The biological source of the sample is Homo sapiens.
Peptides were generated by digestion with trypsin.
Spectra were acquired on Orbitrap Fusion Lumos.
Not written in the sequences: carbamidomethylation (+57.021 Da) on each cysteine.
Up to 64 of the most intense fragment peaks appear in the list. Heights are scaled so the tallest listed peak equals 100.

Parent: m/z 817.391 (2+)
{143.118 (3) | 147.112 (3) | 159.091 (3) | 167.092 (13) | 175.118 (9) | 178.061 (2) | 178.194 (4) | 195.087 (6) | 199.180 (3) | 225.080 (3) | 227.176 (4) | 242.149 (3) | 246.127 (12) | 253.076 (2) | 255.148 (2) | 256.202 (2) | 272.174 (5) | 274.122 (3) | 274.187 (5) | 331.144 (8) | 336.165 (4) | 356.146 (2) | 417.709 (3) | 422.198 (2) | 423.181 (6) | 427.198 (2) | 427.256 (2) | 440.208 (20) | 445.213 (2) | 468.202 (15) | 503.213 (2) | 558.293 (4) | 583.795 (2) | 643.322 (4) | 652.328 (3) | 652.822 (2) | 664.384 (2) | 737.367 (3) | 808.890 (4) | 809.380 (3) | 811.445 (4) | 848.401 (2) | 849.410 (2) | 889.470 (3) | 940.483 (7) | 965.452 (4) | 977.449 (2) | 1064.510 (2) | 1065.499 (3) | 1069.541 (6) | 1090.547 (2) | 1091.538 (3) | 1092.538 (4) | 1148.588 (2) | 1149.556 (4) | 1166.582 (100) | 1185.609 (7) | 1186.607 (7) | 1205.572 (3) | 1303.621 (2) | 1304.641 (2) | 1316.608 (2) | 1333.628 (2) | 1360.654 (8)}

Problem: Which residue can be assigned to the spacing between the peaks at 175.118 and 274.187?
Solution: Subtraction gives 99.069, which matches the residue mass of valine (V) (99.068).

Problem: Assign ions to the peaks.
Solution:
175.118 y1+ +R
274.187 y2+ +V
664.384 y5+ +YNL
811.445 y6+ +F
940.483 y7+ +E
1069.541 y8+ +E
1166.582 y9+ +P
583.795 y9++
1303.621 y10+ +H
652.328 y10++
1360.654 y11+ +G
737.367 y12++ +L
274.122 b2+ +CL
331.144 b3+ +G
468.202 b4+ +H
1148.588 y9-H2O+
1149.556 y9-NH3+
643.322 y10-H2O++
246.127 a2+
440.208 a4+
808.890 parent-NH3++
167.092 internal GH-CO
195.087 internal GH
356.146 internal PEE
503.213 internal PEEF

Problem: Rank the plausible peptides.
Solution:
- CLGHPEEFYNLVR	99%